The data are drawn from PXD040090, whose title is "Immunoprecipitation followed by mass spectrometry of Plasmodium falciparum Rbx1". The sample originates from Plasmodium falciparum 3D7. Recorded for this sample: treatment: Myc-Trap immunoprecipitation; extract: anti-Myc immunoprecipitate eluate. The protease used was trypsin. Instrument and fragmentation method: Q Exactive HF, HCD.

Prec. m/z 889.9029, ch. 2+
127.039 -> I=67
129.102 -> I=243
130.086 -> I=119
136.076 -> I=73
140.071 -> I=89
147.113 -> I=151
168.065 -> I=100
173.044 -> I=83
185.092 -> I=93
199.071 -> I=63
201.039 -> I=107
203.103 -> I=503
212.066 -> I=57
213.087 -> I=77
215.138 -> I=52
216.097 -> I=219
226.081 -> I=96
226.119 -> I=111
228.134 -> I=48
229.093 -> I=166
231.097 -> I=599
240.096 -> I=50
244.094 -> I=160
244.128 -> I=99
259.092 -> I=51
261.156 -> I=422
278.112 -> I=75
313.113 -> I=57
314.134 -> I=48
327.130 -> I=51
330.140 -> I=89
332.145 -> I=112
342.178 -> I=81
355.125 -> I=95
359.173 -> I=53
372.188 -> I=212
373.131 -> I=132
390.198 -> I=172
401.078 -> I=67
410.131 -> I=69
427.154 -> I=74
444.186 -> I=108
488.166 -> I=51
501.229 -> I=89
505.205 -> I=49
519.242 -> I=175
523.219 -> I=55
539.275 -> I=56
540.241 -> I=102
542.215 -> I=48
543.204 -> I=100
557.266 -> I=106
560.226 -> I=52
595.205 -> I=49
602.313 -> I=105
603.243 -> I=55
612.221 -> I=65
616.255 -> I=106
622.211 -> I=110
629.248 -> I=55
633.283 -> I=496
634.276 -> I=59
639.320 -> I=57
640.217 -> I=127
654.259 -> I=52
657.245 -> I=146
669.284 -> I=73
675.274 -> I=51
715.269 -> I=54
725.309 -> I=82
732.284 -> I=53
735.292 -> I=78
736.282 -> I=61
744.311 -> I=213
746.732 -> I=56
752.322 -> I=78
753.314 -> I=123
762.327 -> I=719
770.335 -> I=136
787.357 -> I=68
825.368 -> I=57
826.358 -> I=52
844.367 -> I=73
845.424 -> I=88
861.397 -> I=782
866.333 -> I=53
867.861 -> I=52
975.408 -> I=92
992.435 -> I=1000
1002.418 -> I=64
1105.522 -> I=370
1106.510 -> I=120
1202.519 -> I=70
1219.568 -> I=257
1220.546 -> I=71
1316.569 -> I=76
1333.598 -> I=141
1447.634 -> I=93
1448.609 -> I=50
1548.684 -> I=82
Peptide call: TETNNNLMVENEENK
Assignment confidence: highly likely
Mods: none | Theoretical neutral mass: 1777.7789 Da | Precursor error: +7.0 ppm | Source protein: HECT-type E3 ubiquitin transferase (PF3D7_0826100, Q8IB94) | Position in protein: 3656-3670 | Organism: Plasmodium falciparum | Observed mass: 1777.791 Da | Order not shown by the fragments: T1-E2
Marked peaks: y8 at 992.435; y7 at 861.397; y6 at 762.327; b2 at 231.097; a2 at 203.103; y5 at 633.283; y2 at 261.156; y9 at 1105.522; y10 at 1219.568; y1-18 at 129.102; TN internal at 216.097; y6-18 at 744.311; y3-18 at 372.188; y4 at 519.242; y3 at 390.198; NN internal at 229.093; EN internal at 244.094; y1 at 147.113; b6-17 at 657.245; y11 at 1333.598; b7-17 at 770.335; y1-17 at 130.086; b3 at 332.145; TNNN internal at 444.186; y5-17 at 616.255; b5-17 at 543.204; y2-17 at 244.128; EN-18 internal at 226.081; y12 at 1447.634; y8-17 at 975.408; TNN internal at 330.140; y4-18 at 501.229; y13 at 1548.684; NNL internal at 342.178; b2-18 at 213.087; y11-17 at 1316.569; y7-17 at 844.367; b7 at 787.357; NLM internal at 359.173; b5 at 560.226; EE internal at 259.092; b3-18 at 314.134; b5-18 at 542.215; NL internal at 228.134